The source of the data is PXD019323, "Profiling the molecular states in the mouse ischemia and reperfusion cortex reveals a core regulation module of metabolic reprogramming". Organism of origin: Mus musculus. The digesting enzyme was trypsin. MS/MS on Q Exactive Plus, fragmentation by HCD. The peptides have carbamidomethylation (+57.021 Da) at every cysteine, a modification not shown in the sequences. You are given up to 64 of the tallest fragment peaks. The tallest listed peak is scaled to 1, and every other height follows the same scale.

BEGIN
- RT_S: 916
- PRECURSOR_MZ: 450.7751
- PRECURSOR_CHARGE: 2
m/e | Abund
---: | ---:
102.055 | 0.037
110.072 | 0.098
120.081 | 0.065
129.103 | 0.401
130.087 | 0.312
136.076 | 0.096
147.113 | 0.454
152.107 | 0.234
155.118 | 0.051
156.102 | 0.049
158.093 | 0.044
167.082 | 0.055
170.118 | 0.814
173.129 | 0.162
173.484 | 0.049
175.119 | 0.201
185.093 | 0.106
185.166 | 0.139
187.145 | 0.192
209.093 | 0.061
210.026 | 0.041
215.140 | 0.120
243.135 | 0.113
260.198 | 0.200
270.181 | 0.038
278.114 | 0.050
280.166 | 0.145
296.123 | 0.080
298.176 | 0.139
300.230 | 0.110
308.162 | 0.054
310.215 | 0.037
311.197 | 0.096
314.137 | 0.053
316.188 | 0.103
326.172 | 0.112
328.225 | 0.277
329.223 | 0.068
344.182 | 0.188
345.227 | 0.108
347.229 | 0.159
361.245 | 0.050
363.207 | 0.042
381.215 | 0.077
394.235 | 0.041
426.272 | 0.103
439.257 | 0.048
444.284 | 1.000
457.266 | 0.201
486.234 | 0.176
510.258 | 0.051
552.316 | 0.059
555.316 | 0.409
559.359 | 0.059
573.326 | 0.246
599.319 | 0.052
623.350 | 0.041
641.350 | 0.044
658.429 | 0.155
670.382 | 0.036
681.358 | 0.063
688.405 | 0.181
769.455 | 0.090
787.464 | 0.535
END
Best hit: LK[hydroxyisobutyryl]EPSIK - toss-up; or LK[hydroxyisobutyryl]EPSLK - toss-up
The sequence fits with Ile and with Leu.
Observed mass: 899.536 Da
Labelled peaks, taking the likeliest candidate: 102.055: imm. E; 129.103: y1-H2O; 130.087: y1-NH3; 147.113: y1; 167.082: int PS-H2O; 185.093: int PS; 260.198: y2; 280.166: int PSI-H2O; 296.123: int EPS-H2O; 298.176: int PSI; 300.230: a2; 310.215: b2-H2O; 311.197: b2-NH3; 314.137: int EPS; 316.188: int K[hydroxyisobutyryl]E-CO; 326.172: int K[hydroxyisobutyryl]E-H2O; 328.225: b2; 329.223: y3-H2O; 344.182: int K[hydroxyisobutyryl]E; 347.229: y3; 394.235: y6^2; 426.272: y4-H2O; 439.257: b3-H2O; 444.284: y4; 457.266: b3; 555.316: y5-H2O; 573.326: y5; 623.350: b5-H2O; 641.350: b5; 769.455: y6-H2O; 787.464: y6